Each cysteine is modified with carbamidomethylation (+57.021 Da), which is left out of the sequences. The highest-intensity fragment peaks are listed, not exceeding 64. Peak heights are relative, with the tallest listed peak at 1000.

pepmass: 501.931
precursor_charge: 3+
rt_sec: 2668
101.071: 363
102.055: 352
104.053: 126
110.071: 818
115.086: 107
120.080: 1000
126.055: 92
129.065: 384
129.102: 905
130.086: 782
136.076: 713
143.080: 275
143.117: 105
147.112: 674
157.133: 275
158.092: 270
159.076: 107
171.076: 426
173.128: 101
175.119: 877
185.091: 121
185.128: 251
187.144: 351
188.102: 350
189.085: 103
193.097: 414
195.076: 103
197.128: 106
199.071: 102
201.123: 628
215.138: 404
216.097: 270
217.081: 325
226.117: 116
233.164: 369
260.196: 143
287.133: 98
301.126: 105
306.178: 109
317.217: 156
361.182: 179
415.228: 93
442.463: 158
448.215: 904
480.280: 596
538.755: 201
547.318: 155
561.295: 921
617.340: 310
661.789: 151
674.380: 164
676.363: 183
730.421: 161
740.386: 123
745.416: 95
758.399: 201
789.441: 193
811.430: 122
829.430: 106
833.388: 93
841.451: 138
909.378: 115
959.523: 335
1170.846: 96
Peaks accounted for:
147.112: y1 +K
260.196: y2 +I
317.217: y3 +G
480.280: y4 +Y
617.340: y5 +H
730.421: y6 +L
959.523: y8 +TQ
216.097: b2 +NT
129.102: y1-H2O
130.086: y1-NH3
841.451: y7-NH3
199.071: b2-NH3
188.102: a2
101.071: imm Q
110.071: imm H
136.076: imm Y
Candidates, best first:
* NTTDITQLHYGIK 99%
Modified residues: none; Chemical formula: C66H106N18O22; Theoretical neutral mass: 1502.7729 Da; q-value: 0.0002; Neutral mass: 1502.771 Da
Probably mixed in: KNTALTEAILSGER, 3+, precursor 501.61. Ions: y1 175.119, y3 361.182, b4 415.228, y4 448.215, y5 561.295, y6 674.380, y7 745.416, b7 758.399

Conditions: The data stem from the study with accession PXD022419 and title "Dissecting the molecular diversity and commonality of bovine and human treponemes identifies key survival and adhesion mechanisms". Experimental condition: material: cell pellet. Proteolytic enzyme: trypsin. Mass spectrometer used: Q Exactive.